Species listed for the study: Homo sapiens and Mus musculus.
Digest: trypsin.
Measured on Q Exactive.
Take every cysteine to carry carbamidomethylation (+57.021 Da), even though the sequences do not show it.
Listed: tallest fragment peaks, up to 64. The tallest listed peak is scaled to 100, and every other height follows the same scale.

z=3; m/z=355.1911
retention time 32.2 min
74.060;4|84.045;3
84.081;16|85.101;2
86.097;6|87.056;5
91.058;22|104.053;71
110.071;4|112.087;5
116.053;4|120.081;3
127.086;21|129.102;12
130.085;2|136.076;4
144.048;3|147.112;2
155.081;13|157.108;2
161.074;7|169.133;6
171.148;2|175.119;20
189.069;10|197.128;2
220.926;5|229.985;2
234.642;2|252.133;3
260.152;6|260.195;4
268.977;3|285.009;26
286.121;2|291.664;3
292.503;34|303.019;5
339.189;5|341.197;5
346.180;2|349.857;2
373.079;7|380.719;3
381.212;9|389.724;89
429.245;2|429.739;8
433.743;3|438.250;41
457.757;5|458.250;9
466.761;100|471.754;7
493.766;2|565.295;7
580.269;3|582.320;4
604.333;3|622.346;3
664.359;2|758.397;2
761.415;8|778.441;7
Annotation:
175.12 → y(1) +R
234.64 → y(3)++ +HR
582.32 → y(5) +GG
291.66 → y(5)++
341.20 → y(6)++ +V
778.44 → y(7) +P
389.72 → y(7)++
260.15 → y(7)+++
438.25 → y(8)++ +P
292.50 → y(8)+++
466.76 → y(9)++ +G
189.07 → b(2) +MG
286.12 → b(3) +P
157.11 → y(1)-H2O
565.30 → y(5)-NH3
664.36 → y(6)-NH3
761.42 → y(7)-NH3
381.21 → y(7)-NH3++
429.74 → y(8)-NH3++
458.25 → y(9)-NH3++
161.07 → a(2)
127.09 → internal GP-CO
155.08 → internal GP
169.13 → internal PV-CO
197.13 → internal PV
252.13 → internal GPP
604.33 → internal PVGGHR
104.05 → imm(M)
110.07 → imm(H)
112.09 → imm(R-NH3)
First choice: MGPPVGGHRR [near certain, 99%]
Chemical formula: C44H74N18O11S
Calculated mass: 1062.5505 Da
Bond coverage: 7 of 9
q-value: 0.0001